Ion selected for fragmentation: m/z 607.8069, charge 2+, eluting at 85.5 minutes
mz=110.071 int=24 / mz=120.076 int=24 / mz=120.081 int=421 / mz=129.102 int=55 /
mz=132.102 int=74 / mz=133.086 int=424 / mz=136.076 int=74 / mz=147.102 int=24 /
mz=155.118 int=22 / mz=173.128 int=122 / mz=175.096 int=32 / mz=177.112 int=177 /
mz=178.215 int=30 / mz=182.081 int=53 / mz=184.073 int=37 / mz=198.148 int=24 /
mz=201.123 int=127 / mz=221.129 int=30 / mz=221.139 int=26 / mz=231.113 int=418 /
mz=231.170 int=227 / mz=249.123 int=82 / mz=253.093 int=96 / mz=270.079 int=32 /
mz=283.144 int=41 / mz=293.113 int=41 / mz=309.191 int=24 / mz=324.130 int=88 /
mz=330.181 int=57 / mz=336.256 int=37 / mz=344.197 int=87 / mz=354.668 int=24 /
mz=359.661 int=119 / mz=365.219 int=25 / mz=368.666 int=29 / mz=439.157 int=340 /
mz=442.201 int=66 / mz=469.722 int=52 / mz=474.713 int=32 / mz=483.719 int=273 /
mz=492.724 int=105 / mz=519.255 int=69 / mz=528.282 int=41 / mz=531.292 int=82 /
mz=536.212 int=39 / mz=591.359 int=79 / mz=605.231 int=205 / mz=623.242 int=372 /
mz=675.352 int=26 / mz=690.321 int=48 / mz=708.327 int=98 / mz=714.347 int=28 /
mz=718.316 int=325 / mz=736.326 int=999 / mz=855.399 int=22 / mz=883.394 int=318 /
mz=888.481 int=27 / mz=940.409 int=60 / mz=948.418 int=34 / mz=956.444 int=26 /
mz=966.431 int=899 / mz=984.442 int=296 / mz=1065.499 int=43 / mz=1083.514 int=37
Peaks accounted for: [(132.102, "y1"), (231.170, "y2"), (253.093, "b2"), (324.130, "b3"), (439.157, "b4"), (536.212, "b5"), (623.242, "b6"), (736.326, "b7"), (368.666, "b7^2"), (883.394, "b8"), (442.201, "b8^2"), (984.442, "b9"), (492.724, "b9^2"), (1083.514, "b10"), (605.231, "b6-H2O"), (718.316, "b7-H2O"), (359.661, "b7-H2O^2"), (966.431, "b9-H2O"), (483.719, "b9-H2O^2"), (1065.499, "b10-H2O"), (708.327, "a7"), (855.399, "a8"), (956.444, "a9"), (173.128, "internal SI-CO"), (201.123, "internal SI"), (221.129, "internal FT-CO"), (231.113, "internal FT-H2O"), (249.123, "internal FT"), (110.071, "imm H"), (120.081, "imm F")]
Putative peptide: DHADPSIFTVL
Estimated confidence: 99%
Error: +1.1 ppm
Explained intensity: 76%
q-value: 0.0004
Source protein: Homogentisate 1,2-dioxygenase (HGD, Q93099)
Taxon: Homo sapiens
Neutral mass: 1213.599 Da
Residues whose order the peaks leave open: D1-H2

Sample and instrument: organism=Homo sapiens. Recorded for this sample: extract: HLA-I bound peptides (immunoprecipitation). Peptides analyzed as is, no protease digest. Fragmentation by HCD; spectra measured on Orbitrap Fusion Lumos.